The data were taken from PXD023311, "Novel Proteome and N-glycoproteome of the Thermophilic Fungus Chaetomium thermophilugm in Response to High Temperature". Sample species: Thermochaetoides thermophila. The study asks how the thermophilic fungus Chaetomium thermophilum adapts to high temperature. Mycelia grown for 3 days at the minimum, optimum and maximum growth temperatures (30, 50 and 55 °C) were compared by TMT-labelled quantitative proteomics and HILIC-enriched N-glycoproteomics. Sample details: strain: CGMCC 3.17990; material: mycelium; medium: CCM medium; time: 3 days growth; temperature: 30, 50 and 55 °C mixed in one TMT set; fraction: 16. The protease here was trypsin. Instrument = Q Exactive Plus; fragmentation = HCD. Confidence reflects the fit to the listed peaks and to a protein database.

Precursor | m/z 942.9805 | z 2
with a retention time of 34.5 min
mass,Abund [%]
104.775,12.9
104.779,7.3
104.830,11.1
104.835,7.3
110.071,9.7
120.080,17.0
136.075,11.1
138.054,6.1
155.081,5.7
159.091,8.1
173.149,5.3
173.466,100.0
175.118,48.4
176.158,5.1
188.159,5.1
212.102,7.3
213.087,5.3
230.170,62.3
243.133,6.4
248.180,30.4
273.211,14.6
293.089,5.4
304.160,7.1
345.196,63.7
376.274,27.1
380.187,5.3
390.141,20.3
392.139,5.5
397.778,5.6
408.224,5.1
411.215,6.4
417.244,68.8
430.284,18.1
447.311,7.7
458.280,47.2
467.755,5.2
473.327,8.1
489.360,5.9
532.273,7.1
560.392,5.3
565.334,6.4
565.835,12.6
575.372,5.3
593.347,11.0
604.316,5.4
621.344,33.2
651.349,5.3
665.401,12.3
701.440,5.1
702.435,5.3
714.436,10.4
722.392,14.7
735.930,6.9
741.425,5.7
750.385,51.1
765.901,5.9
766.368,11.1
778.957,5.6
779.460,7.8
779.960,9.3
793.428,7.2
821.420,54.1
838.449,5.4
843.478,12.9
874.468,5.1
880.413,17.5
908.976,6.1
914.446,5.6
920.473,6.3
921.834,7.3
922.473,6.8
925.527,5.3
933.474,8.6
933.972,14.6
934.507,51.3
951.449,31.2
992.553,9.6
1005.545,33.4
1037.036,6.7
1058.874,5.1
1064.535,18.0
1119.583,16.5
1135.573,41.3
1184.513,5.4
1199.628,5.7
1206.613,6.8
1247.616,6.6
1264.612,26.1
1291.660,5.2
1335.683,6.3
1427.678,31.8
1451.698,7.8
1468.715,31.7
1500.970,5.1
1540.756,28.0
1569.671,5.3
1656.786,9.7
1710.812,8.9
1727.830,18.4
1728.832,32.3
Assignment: (tmt)-DLYEALANSFDLER
Estimated probability: 0.99
Chemical formula: C81[13C]4H130N19[15N]O28
Precursor mass error: -0.2 ppm
Share of listed intensity explained: 58%
Bond coverage: 13 of 13
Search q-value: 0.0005
Protein: ubiquitinyl hydrolase 1 (CTHT_0016620, G0S2B2)
Location: 918-931
Taxon: Chaetomium thermophilum
Order not fixed by the main ion series: none
Marked peaks: 417.244 -> y3; 345.196 -> b1; 230.170 -> whole tag; 821.420 -> b5; 934.507 -> b6; 750.385 -> b4; 175.118 -> y1; 458.280 -> b2; 1135.573 -> y10; 1005.545 -> b7; 621.344 -> b3; 1427.678 -> y12; 1468.715 -> b11; 951.449 -> y8; 1540.756 -> y13; 1264.612 -> y11; 430.284 -> a2; 1064.535 -> y9; 880.413 -> y7; 120.080 -> imm. F; 1119.583 -> b8; 722.392 -> a4; 933.972 -> p-H2O²⁺; 136.075 -> imm. Y; 766.368 -> y6; 593.347 -> a3; 1451.698 -> b11-NH3; 793.428 -> a5; 304.160 -> y2; 532.273 -> y4; 1206.613 -> b9; 243.133 -> internal-LE; 1335.683 -> b10-H2O